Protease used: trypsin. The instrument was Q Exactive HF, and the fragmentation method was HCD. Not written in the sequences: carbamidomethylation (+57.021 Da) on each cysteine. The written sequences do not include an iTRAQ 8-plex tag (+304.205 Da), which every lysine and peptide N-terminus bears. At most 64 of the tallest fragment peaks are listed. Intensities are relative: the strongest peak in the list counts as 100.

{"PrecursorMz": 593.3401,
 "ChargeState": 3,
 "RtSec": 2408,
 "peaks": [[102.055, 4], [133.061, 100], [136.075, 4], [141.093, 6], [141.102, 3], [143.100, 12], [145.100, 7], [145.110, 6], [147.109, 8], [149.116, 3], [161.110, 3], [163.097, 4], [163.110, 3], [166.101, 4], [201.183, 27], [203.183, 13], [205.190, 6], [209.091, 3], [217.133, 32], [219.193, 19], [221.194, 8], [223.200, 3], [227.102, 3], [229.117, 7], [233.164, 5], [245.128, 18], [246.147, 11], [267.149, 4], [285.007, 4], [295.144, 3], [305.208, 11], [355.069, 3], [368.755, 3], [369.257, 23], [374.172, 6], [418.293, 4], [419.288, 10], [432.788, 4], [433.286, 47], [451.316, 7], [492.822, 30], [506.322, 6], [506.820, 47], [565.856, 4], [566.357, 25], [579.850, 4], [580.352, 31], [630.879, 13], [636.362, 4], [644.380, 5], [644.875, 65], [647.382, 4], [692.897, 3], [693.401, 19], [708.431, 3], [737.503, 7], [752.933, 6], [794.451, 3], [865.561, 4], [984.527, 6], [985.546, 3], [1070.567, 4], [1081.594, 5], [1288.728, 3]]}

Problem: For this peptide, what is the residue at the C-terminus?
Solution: N (asparagine).

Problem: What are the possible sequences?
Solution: KQFFEPFIN [confident]

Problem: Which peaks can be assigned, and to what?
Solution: 102.055 -> imm(E) | 133.061 -> y1 | 209.091 -> int EP-H2O | 217.133 -> int PF-CO | 227.102 -> int EP | 229.117 -> y2-NH3 | 245.128 -> int PF | 246.147 -> y2 | 267.149 -> int FF-CO | 295.144 -> int FF | 305.208 -> cleaved tag | 369.257 -> b1(2+) | 433.286 -> b2(2+) | 506.820 -> b3(2+) | 580.352 -> b4(2+) | 636.362 -> b5-NH3(2+) | 644.875 -> b5(2+) | 693.401 -> b6(2+) | 737.503 -> b1 | 865.561 -> b2 | 1288.728 -> b5